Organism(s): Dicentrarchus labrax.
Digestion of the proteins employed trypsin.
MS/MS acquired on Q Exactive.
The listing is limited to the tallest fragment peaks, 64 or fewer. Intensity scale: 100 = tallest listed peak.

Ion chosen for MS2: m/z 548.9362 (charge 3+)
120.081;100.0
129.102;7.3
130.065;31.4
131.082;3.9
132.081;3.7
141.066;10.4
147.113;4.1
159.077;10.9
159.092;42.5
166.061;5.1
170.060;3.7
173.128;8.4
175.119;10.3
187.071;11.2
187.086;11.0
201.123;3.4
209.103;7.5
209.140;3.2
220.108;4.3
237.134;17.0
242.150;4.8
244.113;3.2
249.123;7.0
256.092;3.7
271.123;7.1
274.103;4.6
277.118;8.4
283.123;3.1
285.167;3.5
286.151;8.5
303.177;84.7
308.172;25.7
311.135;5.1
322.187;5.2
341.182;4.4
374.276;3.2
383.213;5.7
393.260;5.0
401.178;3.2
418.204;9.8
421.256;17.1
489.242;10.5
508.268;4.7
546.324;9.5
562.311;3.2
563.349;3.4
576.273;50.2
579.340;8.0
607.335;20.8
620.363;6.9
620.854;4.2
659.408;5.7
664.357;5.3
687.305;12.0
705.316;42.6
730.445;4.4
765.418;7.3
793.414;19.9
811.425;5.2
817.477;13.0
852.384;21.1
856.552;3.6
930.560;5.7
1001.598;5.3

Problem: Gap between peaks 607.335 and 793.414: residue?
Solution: A difference of 186.079 is observed; it matches tryptophan (W), residue mass 186.079.

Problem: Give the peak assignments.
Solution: 120.081 [F immonium], 131.082 [int. SA-CO], 141.066 [int. SA-H2O], 159.077 [int. SA], 159.092 [W immonium], 175.119 [y1], 209.103 [int. HA], 209.140 [a2], 237.134 [b2], 249.123 [int. FE-CO], 277.118 [int. FE], 285.167 [y2-H2O], 286.151 [y2-NH3], 303.177 [y2], 308.172 [b3], 322.187 [int. HAL], 393.260 [a4], 401.178 [y3-NH3], 418.204 [y3], 421.256 [b4], 489.242 [y4], 508.268 [int. HALW], 576.273 [y5], 579.340 [a5], 607.335 [b5], 687.305 [y6-H2O], 705.316 [y6], 765.418 [a6], 793.414 [b6], 852.384 [y7]

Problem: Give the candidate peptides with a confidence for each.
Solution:
  VHALWWFESADQR [firm]
Further peaks fit a co-eluting peptide: ADSLQQALSALGDKVK, 3+, precursor 548.64. Ions: 147.113 [y1], 187.071 [b2], 274.103 [b3], 374.276 [y3], 546.324 [y5], 659.408 [y6], 730.445 [y7], 817.477 [y8], 930.560 [y9], 1001.598 [y10]